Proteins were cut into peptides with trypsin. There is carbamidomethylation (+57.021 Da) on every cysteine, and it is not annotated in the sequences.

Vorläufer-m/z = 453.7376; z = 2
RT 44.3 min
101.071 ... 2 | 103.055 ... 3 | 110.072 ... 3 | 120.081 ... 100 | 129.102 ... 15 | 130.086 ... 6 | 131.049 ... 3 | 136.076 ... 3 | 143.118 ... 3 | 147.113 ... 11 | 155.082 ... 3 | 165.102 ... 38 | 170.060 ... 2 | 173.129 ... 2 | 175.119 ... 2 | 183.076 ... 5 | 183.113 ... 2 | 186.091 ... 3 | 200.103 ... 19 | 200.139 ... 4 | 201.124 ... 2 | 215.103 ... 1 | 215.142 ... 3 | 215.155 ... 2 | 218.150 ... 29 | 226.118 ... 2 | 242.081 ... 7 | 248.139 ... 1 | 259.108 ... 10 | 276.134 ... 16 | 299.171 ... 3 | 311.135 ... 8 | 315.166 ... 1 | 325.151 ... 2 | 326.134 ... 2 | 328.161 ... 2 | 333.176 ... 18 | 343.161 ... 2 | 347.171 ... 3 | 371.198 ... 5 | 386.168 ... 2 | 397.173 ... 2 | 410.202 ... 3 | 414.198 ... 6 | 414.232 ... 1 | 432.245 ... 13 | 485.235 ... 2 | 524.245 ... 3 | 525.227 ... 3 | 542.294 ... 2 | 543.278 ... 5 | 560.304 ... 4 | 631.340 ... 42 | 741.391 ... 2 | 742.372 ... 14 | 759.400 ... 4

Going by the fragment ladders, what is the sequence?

The 2+ precursor ion, m/z 453.7376, has neutral mass 905.461 Da.

y ions read from the C-terminal end; the starting point is water plus a proton (19.018):
y1 147.113: +128.095 = K
y2 218.150: +71.037 = A
y3 333.176: +115.026 = D
y4 432.245: +99.069 = V
y5 560.304: +128.059 = Q
y6 631.340: +71.036 = A
y7 759.400: +128.060 = Q
Gap from the last y ion to MH+: 147.07 = F

From a start of one proton (1.007), the b ions read from the N-terminal end:
b2 276.134: +275.127 = tentatively F + Q, or K + M(+15.99), order unknown
b3 347.171: +71.037 = A

FQAQVDAK is the matched peptide, and its calculated mass is 905.461 Da.

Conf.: 99%
Assigned peaks:
- 101.071: imm. Q
- 120.081: imm. F
- 129.102: y1-18
- 130.086: y1-17
- 147.113: y1
- 200.103: QA internal
- 200.139: y2-18
- 201.124: y2-17
- 215.103: VD internal
- 218.150: y2
- 248.139: a2
- 259.108: b2-17
- 276.134: b2
- 299.171: AQV internal
- 315.166: y3-18
- 328.161: QAQ internal
- 333.176: y3
- 343.161: QVD internal
- 347.171: b3
- 371.198: y7-18^2+
- 414.198: AQVD internal
- 414.232: y4-18
- 432.245: y4
- 542.294: y5-18
- 543.278: y5-17
- 560.304: y5
- 631.340: y6
- 741.391: y7-18
- 742.372: y7-17
- 759.400: y7